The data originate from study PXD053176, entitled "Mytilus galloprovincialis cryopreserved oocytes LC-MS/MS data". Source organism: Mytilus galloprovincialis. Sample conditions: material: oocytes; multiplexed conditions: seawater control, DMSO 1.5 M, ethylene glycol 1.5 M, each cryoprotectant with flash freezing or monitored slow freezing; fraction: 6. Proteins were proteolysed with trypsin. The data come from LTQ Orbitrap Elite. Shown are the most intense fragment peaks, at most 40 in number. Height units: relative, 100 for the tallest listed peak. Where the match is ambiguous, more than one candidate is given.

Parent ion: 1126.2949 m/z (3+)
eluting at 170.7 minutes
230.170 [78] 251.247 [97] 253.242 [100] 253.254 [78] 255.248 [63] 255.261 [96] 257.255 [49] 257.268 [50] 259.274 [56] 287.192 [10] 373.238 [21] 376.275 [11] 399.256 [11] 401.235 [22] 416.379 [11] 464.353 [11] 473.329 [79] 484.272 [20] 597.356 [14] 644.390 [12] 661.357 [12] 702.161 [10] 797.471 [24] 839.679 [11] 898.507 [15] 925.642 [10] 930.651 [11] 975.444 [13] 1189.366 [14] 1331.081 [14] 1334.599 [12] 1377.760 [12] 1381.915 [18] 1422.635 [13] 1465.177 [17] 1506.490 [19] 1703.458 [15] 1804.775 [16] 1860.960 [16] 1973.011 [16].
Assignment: (+229.16)-GNM(+15.99)LLSTPILEDIK(+229.16)IEYDVNGNPK(+229.16) (high, 90%)
Modifications: a TMT 6/10/11-plex tag on the N-terminus, oxidation on M3, a TMT 6/10/11-plex tag on K14 and a TMT 6/10/11-plex tag on K24
Theoretical neutral mass: 3375.8568 Da
Intensity explained: 26%
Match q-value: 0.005
Protein: VWFD domain-containing protein (MGAL_10B092382A, A0A8B6HNF8)
Location: 1447-1470
Species: Mytilus galloprovincialis
Precursor neutral mass: 3375.863 Da
What each peak is:
m/z 473.329: y2
m/z 230.170: cleaved tag
m/z 797.471: b6-CH4SO
m/z 401.235: b2
m/z 373.238: a2
m/z 484.272: b3-CH4SO
m/z 597.356: b4-CH4SO
m/z 661.357: b4
m/z 644.390: y4
m/z 376.275: y1
m/z 287.192: b1